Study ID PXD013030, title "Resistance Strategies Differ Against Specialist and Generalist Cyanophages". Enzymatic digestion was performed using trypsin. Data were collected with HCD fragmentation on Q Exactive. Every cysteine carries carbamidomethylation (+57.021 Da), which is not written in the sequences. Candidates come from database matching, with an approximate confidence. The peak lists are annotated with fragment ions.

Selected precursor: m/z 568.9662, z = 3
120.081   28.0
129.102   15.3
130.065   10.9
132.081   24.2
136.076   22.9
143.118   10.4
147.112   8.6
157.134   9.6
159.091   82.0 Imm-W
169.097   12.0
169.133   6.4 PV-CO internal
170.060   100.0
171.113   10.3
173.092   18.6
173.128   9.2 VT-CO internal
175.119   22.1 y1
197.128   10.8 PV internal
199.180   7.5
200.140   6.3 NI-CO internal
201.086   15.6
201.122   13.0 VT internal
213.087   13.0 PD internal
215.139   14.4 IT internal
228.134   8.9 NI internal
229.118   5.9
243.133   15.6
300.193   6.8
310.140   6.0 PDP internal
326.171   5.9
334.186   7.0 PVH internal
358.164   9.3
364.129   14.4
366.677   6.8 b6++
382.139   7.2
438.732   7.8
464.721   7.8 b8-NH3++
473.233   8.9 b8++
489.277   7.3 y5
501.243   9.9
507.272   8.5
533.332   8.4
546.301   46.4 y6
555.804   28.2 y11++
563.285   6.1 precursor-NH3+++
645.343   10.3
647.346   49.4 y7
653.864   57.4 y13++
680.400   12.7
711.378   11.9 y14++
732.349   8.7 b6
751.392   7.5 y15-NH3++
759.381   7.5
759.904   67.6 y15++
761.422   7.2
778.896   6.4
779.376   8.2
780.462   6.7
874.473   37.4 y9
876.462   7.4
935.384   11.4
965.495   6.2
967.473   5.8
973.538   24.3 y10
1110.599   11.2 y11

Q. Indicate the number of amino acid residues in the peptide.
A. 16 residues.

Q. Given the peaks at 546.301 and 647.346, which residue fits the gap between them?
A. The peaks are 101.045 apart, matching threonine (T) with residue mass 101.048.

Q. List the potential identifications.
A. WPDPVHVNITGGGVTR
Confidence: high
Other candidates: none in contention